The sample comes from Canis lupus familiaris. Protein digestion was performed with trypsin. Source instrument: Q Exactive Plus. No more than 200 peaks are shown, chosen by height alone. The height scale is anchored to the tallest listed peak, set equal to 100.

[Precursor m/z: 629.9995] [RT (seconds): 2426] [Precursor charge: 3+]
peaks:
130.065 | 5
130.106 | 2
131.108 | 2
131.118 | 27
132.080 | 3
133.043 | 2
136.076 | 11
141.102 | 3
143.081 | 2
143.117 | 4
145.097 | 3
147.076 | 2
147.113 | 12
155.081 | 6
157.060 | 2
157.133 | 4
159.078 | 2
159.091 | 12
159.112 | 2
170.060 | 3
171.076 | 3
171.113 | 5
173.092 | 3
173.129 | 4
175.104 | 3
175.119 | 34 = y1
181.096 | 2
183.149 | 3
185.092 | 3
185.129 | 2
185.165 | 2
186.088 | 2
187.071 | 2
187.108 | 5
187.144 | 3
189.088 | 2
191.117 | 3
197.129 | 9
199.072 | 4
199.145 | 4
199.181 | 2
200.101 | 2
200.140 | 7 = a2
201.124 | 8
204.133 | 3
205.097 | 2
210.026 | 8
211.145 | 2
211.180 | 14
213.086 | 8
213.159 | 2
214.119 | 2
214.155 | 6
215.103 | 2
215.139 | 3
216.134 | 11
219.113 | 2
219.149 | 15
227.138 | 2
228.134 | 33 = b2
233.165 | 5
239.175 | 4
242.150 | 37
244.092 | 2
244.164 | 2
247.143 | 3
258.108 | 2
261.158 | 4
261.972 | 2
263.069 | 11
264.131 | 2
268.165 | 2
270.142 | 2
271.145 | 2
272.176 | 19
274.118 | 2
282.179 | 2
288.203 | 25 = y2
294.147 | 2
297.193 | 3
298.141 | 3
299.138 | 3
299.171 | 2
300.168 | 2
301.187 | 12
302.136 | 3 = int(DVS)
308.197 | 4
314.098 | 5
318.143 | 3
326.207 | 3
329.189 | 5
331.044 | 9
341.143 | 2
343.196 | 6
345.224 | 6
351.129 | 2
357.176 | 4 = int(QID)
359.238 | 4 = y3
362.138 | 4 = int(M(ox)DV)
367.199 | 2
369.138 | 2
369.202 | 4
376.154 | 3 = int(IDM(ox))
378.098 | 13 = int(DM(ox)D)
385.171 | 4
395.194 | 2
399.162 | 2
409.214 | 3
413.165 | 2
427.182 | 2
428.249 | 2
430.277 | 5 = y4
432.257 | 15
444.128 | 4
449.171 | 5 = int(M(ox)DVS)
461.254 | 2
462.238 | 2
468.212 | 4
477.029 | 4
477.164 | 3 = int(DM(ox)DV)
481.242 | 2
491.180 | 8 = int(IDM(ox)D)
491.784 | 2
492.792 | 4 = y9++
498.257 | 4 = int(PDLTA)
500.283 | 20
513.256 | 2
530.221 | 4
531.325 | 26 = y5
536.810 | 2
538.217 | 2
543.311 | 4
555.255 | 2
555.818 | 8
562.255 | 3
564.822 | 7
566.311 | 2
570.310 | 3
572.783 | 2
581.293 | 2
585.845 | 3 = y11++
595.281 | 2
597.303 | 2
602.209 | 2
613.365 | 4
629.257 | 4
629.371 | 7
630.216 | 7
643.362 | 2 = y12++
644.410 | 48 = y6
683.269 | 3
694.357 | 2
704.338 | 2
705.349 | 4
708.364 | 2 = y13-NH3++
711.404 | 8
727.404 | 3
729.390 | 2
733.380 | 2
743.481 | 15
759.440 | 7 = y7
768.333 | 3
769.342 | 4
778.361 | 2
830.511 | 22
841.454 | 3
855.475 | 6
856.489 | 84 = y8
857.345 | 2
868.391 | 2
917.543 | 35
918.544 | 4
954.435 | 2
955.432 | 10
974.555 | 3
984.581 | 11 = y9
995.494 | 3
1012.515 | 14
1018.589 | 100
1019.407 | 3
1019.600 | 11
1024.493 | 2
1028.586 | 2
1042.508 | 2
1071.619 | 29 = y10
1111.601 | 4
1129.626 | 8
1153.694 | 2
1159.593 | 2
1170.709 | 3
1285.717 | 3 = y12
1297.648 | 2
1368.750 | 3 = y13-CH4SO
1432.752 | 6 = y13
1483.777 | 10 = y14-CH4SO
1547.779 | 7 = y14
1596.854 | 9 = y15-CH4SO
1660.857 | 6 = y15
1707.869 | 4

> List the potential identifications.
VQIDM(ox)DVSKPDLTAALR, 0.99

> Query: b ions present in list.
b2.

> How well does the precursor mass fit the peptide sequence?
The theoretical value, m/z 629.9997, yields a relative error of -0.3 ppm.

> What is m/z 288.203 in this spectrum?
m/z 288.203: y2, the last 2 residues (LR), charge 1+.

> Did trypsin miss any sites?
No.